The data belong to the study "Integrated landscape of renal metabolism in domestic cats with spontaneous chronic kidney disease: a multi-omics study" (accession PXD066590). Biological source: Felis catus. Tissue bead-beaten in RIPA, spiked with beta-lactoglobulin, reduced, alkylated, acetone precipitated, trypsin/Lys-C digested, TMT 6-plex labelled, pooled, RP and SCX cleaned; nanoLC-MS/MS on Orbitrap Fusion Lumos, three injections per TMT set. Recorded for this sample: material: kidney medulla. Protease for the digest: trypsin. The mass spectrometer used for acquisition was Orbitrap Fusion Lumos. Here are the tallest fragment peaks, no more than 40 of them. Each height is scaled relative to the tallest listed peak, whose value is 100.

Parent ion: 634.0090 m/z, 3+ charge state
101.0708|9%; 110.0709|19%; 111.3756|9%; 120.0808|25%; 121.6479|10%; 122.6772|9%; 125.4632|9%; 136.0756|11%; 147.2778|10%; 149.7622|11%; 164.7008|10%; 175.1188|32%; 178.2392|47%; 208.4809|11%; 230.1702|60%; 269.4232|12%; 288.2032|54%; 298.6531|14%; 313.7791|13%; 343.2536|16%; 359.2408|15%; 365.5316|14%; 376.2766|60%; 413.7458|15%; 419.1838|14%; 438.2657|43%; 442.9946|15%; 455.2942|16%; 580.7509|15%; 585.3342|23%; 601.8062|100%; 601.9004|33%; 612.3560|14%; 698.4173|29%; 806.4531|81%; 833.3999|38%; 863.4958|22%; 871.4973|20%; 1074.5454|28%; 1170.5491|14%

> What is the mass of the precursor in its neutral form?
Taking the proton mass 1.00728 off the m/z and then multiplying by 3 gives 1899.005 Da.

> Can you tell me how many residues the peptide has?
Length: 15 residues.

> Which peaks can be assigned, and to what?
* 175.1188 = y1 +R
* 359.2408 = y3 +LA
* 833.3999 = y7
* 1074.5454 = y10 +GAL
* 601.8062 = y11++ +Q
* 438.2657 = b2 +[TMT6plex]-AH
* 585.3342 = b3 +F
* 698.4173 = b4 +L
* 413.7458 = b5++ +Q
* 101.0708 = Imm-Q
* 110.0709 = Imm-H
* 120.0808 = Imm-F
* 230.1702 = tag ion

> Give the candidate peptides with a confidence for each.
[TMT6plex]-AHFLQGALSEEELAR
Match probability: 99%
Competing matches: none in contention